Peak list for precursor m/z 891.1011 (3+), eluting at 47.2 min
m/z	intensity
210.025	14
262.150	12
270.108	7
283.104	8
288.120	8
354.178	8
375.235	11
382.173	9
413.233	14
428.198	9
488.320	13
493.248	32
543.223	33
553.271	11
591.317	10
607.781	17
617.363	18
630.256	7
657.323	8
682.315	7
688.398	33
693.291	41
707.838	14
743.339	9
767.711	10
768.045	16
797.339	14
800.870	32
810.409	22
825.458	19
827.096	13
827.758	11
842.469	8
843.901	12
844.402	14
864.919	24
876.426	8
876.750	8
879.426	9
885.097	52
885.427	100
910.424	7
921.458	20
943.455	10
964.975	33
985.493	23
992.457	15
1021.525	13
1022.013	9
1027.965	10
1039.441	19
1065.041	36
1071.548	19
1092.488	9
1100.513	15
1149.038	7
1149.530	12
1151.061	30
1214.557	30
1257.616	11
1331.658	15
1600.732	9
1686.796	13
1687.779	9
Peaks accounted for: y2 (262.150) | internal-GET-H2O (270.108) | internal-GET (288.120) | y3 (375.235) | y7(2+) (413.233) | b4 (428.198) | y4 (488.320) | y8(2+) (493.248) | b5 (543.223) | y10(2+) (607.781) | y5 (617.363) | b6 (630.256) | y11(2+) (657.323) | y6 (688.398) | y12(2+) (707.838) | b7 (743.339) | y21(3+) (767.711) | y21(3+) isotope (768.045) | y14(2+) (800.870) | y22(3+) (810.409) | y7 (825.458) | b16(2+) (843.901) | b16(2+) isotope (844.402) | y15(2+) (864.919) | prec-H2O(3+) (885.097) | prec-NH3(3+) (885.427) | y16(2+) (921.458) | b9 (943.455) | y17(2+) (964.975) | y8 (985.493) | b18(2+) (992.457) | y18(2+) (1021.525) | b19(2+) (1027.965) | y19(2+) (1065.041) | b10 (1071.548) | b20(2+) (1092.488) | y9 (1100.513) | b21(2+) (1149.038) | b21(2+) isotope (1149.530) | y21(2+) (1151.061) | y10 (1214.557) | b12 (1257.616) | y14 (1600.732) | b16 (1686.796)
Proposed sequence: C[Pyro-carbamidomethyl]VKGDSLSLKGETVNDC[Carbamidomethyl]HAEIISR (70%)
Observed mass: 2670.281 Da

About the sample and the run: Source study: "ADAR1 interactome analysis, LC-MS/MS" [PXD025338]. The sample is from Homo sapiens. Transduced HEK-293T cells lysed in 1% NP-40; anti-FLAG or anti-MYC immunoprecipitation, urea wash and 8 M urea elution; LC-MS/MS on Q Exactive, searched as human isoforms database. Sample conditions: strain: HEK-293T; material: cells. Protease used: trypsin. Spectra were recorded on Q Exactive using HCD fragmentation.